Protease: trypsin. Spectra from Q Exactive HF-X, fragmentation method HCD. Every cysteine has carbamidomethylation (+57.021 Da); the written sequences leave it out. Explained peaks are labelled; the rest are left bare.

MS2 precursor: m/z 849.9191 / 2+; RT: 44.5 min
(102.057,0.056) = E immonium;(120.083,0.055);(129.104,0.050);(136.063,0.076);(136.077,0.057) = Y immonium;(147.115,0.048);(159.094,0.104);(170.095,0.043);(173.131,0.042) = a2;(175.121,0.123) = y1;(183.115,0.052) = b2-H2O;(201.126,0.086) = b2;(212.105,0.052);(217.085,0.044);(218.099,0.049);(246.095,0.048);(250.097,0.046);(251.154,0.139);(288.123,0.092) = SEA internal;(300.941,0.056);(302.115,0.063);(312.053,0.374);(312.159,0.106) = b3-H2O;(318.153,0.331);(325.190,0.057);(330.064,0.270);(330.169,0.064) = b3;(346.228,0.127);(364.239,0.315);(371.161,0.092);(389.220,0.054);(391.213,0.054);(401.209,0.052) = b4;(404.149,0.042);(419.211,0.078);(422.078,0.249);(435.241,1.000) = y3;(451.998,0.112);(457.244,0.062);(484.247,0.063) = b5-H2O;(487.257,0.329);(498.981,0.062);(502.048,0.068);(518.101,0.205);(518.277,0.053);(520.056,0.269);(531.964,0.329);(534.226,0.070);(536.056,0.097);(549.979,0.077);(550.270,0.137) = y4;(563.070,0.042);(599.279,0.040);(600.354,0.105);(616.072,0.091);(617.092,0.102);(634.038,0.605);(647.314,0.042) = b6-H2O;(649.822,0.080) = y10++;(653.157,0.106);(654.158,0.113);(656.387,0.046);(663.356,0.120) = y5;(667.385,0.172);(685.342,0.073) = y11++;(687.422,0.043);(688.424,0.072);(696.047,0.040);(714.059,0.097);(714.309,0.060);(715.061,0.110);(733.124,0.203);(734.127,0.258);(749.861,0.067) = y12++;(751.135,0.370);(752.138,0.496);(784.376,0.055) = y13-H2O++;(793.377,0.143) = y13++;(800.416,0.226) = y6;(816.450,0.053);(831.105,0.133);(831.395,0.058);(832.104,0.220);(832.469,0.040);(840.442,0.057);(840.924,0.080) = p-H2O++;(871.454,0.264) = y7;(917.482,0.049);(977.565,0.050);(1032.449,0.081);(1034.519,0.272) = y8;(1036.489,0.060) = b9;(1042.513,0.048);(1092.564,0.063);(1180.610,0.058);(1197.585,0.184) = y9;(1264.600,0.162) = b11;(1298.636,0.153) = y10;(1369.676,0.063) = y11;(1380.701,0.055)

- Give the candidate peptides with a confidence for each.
  ISEATYYAHLDPYR 99%